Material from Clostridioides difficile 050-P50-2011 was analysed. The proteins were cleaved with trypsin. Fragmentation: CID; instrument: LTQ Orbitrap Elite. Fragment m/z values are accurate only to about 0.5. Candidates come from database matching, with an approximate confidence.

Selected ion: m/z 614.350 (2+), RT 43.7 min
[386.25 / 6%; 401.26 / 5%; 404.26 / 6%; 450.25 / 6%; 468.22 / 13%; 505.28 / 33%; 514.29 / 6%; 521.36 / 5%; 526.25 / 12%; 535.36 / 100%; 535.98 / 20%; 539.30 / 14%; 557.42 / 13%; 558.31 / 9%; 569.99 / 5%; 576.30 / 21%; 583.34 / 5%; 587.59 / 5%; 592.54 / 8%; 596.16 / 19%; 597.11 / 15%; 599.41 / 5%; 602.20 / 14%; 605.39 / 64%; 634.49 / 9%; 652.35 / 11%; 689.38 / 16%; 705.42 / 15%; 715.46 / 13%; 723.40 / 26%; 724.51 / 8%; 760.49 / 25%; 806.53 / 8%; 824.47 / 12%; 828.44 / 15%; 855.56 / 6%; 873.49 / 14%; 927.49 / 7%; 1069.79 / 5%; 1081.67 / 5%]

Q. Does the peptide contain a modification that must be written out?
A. Nope.

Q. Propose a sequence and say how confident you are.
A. GTPVIAIATQEK
Reliability: 99%

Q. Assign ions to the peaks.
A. 386.25 = y3-H2O | 404.26 = y3 | 450.25 = b5-H2O | 468.22 = b5 | 505.28 = y4 | 521.36 = b6-H2O | 535.36 = y10++ | 539.30 = b6 | 576.30 = y5 | 605.39 = parent-H2O++ | 652.35 = b7 | 689.38 = y6 | 705.42 = b8-H2O | 723.40 = b8 | 724.51 = b8 isotope | 760.49 = y7 | 806.53 = b9-H2O | 824.47 = b9 | 855.56 = y8-H2O | 873.49 = y8 | 1081.67 = b11

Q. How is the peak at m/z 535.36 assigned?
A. The peak at m/z 535.36 comes from y10++, that is, the last 10 residues (PVIAIATQEK), charge 2+.

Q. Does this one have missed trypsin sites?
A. Missed sites: 0.

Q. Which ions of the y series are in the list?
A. y3, y4, y5, y6, y7, y8 and y10.

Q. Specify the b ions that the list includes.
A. b5, b6, b7, b8, b9 and b11.